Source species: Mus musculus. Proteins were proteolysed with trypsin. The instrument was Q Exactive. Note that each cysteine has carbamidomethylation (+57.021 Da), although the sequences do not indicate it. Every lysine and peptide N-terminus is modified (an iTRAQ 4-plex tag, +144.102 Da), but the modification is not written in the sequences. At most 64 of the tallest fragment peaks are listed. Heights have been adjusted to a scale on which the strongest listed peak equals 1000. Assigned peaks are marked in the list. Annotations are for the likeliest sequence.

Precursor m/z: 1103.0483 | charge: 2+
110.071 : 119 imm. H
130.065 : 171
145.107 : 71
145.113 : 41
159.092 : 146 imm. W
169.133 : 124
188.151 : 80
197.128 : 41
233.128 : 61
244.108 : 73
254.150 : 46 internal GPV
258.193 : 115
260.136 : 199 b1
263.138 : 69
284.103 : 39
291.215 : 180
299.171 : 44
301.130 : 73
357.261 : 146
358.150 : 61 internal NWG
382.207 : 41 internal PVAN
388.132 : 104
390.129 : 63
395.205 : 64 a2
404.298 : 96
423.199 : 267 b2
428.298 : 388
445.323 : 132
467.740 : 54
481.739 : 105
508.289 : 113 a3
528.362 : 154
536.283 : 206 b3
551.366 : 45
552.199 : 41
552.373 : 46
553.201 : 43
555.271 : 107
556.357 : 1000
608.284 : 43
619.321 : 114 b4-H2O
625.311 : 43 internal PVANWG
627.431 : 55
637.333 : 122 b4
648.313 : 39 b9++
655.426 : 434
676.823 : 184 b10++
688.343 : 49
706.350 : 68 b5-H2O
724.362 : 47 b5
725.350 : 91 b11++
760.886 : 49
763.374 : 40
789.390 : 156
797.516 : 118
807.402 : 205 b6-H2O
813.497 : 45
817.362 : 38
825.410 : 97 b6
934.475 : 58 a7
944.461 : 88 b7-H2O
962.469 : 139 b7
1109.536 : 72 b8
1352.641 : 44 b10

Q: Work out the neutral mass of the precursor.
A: 2204.082 Da; that is (m/z − 1.00728) times 2.

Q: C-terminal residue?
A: Proline (P).

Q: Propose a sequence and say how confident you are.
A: DYITSTHFWGPVANWGLP
Estimated confidence: confident
Not ruled out: -